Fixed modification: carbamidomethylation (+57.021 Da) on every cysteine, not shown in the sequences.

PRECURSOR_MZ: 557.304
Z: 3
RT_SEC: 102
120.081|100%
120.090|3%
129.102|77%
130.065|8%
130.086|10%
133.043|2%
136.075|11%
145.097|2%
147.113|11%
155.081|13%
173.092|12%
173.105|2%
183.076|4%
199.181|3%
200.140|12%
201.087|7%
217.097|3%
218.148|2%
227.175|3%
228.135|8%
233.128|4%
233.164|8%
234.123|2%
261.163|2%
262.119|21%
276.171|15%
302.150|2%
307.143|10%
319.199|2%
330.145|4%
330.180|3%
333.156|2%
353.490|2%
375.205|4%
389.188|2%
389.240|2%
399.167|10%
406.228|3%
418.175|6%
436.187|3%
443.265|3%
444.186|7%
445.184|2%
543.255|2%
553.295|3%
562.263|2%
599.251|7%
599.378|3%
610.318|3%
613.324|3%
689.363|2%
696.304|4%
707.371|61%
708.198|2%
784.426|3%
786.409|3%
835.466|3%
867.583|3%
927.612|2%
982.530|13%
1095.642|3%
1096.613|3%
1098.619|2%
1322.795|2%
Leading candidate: EAFNLIFKPGFSTAK - 99%
Modified residues: none | Molecular formula: C80H120N18O21 | Intensity explained: 75% | Bonds covered: 10 of 14 | From protein: Sensor histidine kinase CheAY (cheAY, O25153) | Protein positions: 457-471 | Species: Helicobacter pylori
Annotated peaks:
ion	m/z
F immonium	120.081
y1-H2O	129.102
y1-NH3	130.086
y1	147.113
int PG	155.081
a2	173.092
b2-H2O	183.076
int LI-CO	199.181
y2-H2O	200.140
b2	201.087
y2	218.148
int LI	227.175
int NL	228.135
int FN-CO	234.123
int FN	262.119
int FK	276.171
int PGF	302.150
y3	319.199
b3-H2O	330.145
int AFN	333.156
int FNL	375.205
y4	406.228
b4-H2O	444.186
y5	553.295
y6	610.318
y7-H2O	689.363
y7	707.371
y8	835.466
y9	982.530

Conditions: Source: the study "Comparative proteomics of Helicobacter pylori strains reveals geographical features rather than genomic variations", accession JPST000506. Conditions of this sample: organism: Helicobacter pylori. The protease used was trypsin.